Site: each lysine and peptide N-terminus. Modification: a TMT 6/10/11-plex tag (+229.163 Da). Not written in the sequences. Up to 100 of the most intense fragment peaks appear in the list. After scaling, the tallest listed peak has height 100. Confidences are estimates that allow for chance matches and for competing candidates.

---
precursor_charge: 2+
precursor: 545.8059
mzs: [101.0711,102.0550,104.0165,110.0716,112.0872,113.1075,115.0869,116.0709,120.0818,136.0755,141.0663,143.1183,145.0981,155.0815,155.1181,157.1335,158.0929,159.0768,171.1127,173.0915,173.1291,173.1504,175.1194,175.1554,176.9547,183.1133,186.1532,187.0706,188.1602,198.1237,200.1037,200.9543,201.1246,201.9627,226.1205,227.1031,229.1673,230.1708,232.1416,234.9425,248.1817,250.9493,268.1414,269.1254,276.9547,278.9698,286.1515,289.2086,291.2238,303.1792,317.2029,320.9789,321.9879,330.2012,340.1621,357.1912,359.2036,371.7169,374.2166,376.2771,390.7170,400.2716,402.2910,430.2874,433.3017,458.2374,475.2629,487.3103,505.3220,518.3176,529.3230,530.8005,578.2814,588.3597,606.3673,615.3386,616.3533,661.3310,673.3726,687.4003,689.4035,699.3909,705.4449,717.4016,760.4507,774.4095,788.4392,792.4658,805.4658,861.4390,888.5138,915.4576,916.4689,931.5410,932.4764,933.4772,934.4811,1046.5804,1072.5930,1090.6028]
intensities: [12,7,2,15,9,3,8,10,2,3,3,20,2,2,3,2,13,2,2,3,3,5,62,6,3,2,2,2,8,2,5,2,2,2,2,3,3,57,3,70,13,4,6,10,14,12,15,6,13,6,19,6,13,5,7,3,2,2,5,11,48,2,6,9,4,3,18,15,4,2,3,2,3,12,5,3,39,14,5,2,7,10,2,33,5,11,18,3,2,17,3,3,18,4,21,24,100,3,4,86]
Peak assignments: 175.1194 -> y1, 303.1792 -> y2, 374.2166 -> y3, 475.2629 -> y4, 661.3310 -> y6, 774.4095 -> y7, 317.2029 -> b1, 430.2874 -> b2, 487.3103 -> b3, 616.3533 -> b4, 717.4016 -> b5, 788.4392 -> b6, 158.0929 -> y1-NH3, 286.1515 -> y2-NH3, 357.1912 -> y3-NH3, 458.2374 -> y4-NH3, 699.3909 -> b5-H2O, 289.2086 -> a1, 402.2910 -> a2, 588.3597 -> a4, 689.4035 -> a5, 101.0711 -> Q immonium, 102.0550 -> E immonium, 112.0872 -> R-NH3 immonium, 230.1708 -> cleaved tag
Matches:
  SLGETAQR (prob. 99%)
Molecular formula: C42[13C]4H80N13[15N]O16
Theoretical neutral mass: 1089.5981 Da
Share of listed intensity explained: 37%
Backbone bonds with an ion: 7 of 7
Protein's organism: Mus musculus
Cleavage: one end was not made by the enzyme
Order not shown by the fragments: none

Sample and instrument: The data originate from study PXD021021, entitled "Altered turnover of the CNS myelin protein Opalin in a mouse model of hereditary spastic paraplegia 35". Taxon: Mus musculus. Sample conditions: material: brain myelin; mixed conditions: wild type and FA2H knockout at 6, 13 and 17 months. Digestion enzyme: trypsin. Instrument | LTQ Orbitrap Velos. Multiply charged fragments may be listed at their singly charged m/z, since the data were charge-deconvoluted.